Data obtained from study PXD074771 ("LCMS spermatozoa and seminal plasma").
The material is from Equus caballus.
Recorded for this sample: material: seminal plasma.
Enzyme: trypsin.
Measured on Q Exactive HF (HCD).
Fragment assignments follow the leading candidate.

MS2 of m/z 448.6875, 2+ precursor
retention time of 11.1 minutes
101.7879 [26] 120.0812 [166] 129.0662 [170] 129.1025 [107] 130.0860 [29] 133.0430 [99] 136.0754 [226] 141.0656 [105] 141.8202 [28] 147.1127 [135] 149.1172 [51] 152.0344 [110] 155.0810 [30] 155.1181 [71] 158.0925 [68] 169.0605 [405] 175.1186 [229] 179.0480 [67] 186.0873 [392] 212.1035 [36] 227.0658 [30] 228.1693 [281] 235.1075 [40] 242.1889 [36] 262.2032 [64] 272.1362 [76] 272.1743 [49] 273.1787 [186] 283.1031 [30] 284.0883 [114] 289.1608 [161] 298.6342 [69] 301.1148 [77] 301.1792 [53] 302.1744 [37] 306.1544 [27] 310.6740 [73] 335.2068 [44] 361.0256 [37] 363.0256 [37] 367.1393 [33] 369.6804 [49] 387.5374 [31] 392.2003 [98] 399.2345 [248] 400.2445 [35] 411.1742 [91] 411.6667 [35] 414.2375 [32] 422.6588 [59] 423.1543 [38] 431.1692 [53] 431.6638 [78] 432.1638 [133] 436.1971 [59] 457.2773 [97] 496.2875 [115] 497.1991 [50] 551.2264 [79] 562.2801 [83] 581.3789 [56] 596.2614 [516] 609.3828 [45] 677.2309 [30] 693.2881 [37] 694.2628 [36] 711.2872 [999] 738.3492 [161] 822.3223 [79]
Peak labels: 175.1186 [y(1)+ +R]; 289.1608 [y(2)+ +N]; 596.2614 [y(4)+ +FC(cam)]; 298.6342 [y(4)++]; 711.2872 [y(5)+ +D]; 186.0873 [b(2)+ +GQ]; 301.1148 [b(3)+ +D]; 272.1362 [y(2)-NH3+]; 432.1638 [y(3)-NH3+]; 694.2628 [y(5)-NH3+]; 822.3223 [y(6)-NH3+]; 411.1742 [y(6)-H2O++]; 411.6667 [y(6)-NH3++]; 169.0605 [b(2)-NH3+]; 283.1031 [b(3)-H2O+]; 284.0883 [b(3)-NH3+]; 158.0925 [a(2)+]; 120.0812 [immonium F]; 133.0430 [immonium C(cam)]
Possible sequences:
- GQDFC(cam)NR	75%
Observed mass: 895.360 Da